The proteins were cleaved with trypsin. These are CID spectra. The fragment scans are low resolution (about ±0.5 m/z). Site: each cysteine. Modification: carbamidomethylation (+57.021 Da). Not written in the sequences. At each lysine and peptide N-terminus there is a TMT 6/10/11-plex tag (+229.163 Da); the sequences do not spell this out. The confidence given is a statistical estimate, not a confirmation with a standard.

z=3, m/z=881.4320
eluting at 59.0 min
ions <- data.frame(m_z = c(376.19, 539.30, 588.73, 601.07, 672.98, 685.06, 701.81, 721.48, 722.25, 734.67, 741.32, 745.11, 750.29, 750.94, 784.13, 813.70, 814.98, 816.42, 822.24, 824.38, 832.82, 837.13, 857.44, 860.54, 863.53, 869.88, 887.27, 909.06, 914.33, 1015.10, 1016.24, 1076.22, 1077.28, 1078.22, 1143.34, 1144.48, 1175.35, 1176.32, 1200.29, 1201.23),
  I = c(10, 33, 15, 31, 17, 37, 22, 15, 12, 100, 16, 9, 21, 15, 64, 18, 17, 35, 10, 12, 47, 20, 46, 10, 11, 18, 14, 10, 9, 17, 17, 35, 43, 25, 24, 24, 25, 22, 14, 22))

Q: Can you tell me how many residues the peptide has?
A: It contains 20 residues.

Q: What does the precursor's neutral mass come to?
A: The expression (m/z − 1.00728) × 3 evaluates to 2641.274 Da.

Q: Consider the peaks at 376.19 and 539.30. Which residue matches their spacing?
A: Observed 163.11, residue mass 163.06, matched to tyrosine (Y).

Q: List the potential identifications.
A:
- QEEEAAQQGPAVVS(+79.97)PASDYK 95%

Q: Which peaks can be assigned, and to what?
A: 376.19 (y1); 539.30 (y2); 588.73 (y9-H3PO4++ or y8++); 672.98 (y11-H3PO4++ or y10++); 685.06 (b11++); 734.67 (b12++); 741.32 (y4); 745.11 (b4); 750.29 (y12++); 784.13 (b13++); 816.42 (b5); 887.27 (b6); 909.06 (y6); 914.33 (y15++); 1076.22 (y7); 1077.28 (y8-H3PO4); 1078.22 (y8-H3PO4 isotope); 1143.34 (b8); 1175.35 (y8); 1176.32 (y8 isotope); 1200.29 (b9)

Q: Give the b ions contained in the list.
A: b4, b5, b6, b8, b9, b11, b12 and b13.